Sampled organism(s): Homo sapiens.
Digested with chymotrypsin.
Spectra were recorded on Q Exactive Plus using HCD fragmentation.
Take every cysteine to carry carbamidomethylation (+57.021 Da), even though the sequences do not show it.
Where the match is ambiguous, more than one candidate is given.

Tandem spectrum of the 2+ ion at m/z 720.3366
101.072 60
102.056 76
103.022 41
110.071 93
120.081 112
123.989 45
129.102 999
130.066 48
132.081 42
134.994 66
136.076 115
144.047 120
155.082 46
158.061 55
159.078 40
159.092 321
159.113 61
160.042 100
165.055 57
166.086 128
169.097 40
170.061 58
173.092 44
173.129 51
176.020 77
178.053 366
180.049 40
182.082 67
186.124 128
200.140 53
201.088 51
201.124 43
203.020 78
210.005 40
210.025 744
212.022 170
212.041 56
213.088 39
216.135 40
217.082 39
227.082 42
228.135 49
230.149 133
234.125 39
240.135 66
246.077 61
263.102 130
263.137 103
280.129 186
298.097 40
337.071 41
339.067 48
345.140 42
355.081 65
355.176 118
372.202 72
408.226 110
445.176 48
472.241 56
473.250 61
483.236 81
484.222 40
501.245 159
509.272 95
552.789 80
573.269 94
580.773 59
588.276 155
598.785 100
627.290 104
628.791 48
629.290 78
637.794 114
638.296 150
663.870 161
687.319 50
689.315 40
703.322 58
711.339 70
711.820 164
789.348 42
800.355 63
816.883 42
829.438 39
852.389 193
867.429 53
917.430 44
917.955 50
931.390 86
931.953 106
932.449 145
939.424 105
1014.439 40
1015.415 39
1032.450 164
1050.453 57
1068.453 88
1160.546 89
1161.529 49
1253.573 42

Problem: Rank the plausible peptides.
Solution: WGKESPDMTKNF, 99%

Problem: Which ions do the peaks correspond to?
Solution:
* 102.06 = E immonium
* 120.08 = F immonium
* 159.09 = W immonium
* 166.09 = y1
* 263.10 = y2-NH3
* 280.13 = y2
* 355.18 = b3-NH3
* 372.20 = b3
* 408.23 = y3
* 445.18 = int(PDMT)
* 473.25 = a4
* 483.24 = b4-H2O
* 484.22 = b4-NH3
* 501.25 = b4
* 509.27 = y4
* 573.27 = int(PDMTK)
* 580.77 = b10++
* 588.28 = b5
* 598.79 = y10++
* 627.29 = y11++
* 628.79 = b11-H2O++
* 637.79 = b11++
* 638.30 = b11++ 13C
* 711.82 = precursor-NH3++
* 800.36 = b7
* 852.39 = y7
* 931.39 = b8
* 939.42 = y8
* 1014.44 = b9-H2O
* 1015.42 = b9-NH3
* 1032.45 = b9
* 1050.45 = y9-H2O
* 1160.55 = b10
* 1253.57 = y11